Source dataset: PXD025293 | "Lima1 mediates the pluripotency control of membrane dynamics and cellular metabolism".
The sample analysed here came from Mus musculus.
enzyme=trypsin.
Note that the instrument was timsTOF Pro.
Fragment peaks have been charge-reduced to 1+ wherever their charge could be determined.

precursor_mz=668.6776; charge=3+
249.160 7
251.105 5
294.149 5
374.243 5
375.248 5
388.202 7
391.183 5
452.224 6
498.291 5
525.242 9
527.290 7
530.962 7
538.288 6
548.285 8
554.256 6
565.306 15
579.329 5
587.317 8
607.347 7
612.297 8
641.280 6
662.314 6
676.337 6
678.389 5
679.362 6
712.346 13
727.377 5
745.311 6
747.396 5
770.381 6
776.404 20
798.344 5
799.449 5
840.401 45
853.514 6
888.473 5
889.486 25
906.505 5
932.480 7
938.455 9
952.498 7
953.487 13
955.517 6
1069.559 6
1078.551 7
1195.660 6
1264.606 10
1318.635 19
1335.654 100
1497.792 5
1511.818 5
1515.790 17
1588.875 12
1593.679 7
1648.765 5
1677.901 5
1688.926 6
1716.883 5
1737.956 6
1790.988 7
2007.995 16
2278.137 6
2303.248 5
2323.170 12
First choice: YLVDGINYLLQM[+15.9949]LNYR (confidence 0.90)
Precursor mass error: -3.8 ppm
Intensity explained: 26%
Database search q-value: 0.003
Species: Mus musculus
Precursor neutral mass: 2003.011 Da
Residues the ladder does not order: Y1-Y8, N14-R16
Peak labels:
- 452.224: y(3)
- 565.306: y(4)
- 712.346: y(5)
- 840.401: y(6)
- 953.487: y(7)
- 938.455: b(8)
- 548.285: y(4)-NH3
- 776.404: y(6)-CH4SO
- 889.486: y(7)-CH4SO
- 249.160: a(2)